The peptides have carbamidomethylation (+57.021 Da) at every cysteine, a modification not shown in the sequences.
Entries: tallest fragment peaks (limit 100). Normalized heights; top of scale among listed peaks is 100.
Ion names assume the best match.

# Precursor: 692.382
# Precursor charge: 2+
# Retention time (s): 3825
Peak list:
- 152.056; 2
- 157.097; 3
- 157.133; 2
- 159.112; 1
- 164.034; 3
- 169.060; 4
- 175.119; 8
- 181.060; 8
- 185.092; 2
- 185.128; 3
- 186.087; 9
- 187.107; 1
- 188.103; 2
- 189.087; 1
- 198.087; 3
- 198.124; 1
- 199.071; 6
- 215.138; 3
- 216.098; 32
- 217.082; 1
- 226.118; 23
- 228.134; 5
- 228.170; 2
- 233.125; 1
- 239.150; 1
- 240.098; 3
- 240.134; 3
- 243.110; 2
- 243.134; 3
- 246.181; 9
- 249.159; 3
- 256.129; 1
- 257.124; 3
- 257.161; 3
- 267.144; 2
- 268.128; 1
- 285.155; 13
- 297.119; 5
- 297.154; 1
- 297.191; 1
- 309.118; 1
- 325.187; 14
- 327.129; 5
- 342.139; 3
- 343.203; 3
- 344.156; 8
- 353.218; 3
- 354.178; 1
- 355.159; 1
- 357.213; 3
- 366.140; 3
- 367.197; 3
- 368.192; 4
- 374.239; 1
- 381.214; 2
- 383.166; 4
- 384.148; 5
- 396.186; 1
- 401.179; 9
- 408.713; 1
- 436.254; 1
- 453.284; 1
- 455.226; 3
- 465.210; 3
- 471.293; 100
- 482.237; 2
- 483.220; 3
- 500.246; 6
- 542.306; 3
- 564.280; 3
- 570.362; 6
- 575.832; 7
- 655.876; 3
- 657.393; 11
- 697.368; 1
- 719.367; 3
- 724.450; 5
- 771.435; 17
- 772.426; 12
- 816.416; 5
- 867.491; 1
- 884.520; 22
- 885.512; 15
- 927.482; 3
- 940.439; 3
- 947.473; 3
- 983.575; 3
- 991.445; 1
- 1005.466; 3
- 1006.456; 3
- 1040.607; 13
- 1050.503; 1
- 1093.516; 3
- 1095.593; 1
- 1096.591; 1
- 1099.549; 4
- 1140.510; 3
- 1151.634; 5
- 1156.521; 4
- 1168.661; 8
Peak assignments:
* 157.097 = int. GV
* 159.112 = int. SV-CO
* 186.087 = int. QG
* 187.107 = int. SV
* 188.103 = a2
* 198.087 = b2-H2O
* 198.124 = int. PQ-CO
* 199.071 = b2-NH3
* 216.098 = b2
* 226.118 = int. PQ
* 228.134 = int. IN
* 228.170 = y2-H2O
* 246.181 = y2
* 257.124 = int. QQ
* 285.155 = int. QGV
* 325.187 = int. VPQ
* 327.129 = b3-NH3
* 344.156 = b3
* 357.213 = y3-NH3
* 374.239 = y3
* 383.166 = b4-H2O
* 384.148 = b4-NH3
* 401.179 = b4
* 453.284 = y4-H2O
* 471.293 = y4
* 482.237 = b5-H2O
* 483.220 = b5-NH3
* 500.246 = b5
* 570.362 = y5
* 575.832 = y11-H2O++
* 657.393 = y6
* 771.435 = y7
* 867.491 = y8-NH3
* 884.520 = y8
* 1040.607 = y10
* 1151.634 = y11-NH3
* 1168.661 = y11
Plausible peptides:
1) SQQGVINSVPQVK - 99%
Modifications: none | Molecular formula: C59H102N18O20 | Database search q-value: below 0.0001 | Species: Ruegeria pomeroyi | Neutral mass: 1382.749 Da | Stretches of unproven order: S1-Q2, V12-K13

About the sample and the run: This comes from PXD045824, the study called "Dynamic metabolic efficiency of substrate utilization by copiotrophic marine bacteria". Organisms in this study: Alteromonas macleodii and Ruegeria pomeroyi DSS-3. Experimental condition: strain: DSS-3; material: cells; medium: acetate. The proteins had been digested by trypsin. Acquisition instrument: Orbitrap Fusion.